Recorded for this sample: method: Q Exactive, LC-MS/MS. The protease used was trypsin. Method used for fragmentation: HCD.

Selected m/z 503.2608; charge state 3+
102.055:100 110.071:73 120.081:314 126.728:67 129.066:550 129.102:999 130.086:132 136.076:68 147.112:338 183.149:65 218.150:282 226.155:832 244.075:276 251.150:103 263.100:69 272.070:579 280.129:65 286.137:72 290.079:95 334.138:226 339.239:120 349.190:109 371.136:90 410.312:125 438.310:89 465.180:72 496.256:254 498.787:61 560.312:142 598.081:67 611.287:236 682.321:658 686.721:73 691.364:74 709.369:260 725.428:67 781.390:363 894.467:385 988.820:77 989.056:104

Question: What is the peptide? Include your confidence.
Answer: EC(+57.02)VPKLVADFMAK
Chance of being right: 0.99

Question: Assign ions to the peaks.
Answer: 129.10 (y1-H2O), 226.16 (internal PK), 682.32 (y6), 272.07 (b2-H2O), 894.47 (y8), 781.39 (y7), 147.11 (y1), 120.08 (immonium F), 218.15 (y2), 709.37 (b6-H2O), 496.26 (y4), 611.29 (y5), 334.14 (internal ADF), 560.31 (y10^2), 130.09 (y1-NH3), 339.24 (internal PKL), 349.19 (y3), 102.06 (a1), 290.08 (b2), 371.14 (b3-H2O), 438.31 (internal VPKL), 465.18 (internal ADFM), 286.14 (internal VAD), 263.10 (internal DF)

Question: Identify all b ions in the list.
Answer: b2.

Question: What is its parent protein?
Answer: Alcohol dehydrogenase 1A (ADH1A, P07327), residues 327 to 339.

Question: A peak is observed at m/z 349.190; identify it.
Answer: m/z 349.190 is labelled y3, which refers to the last 3 residues (MAK), charge 1+.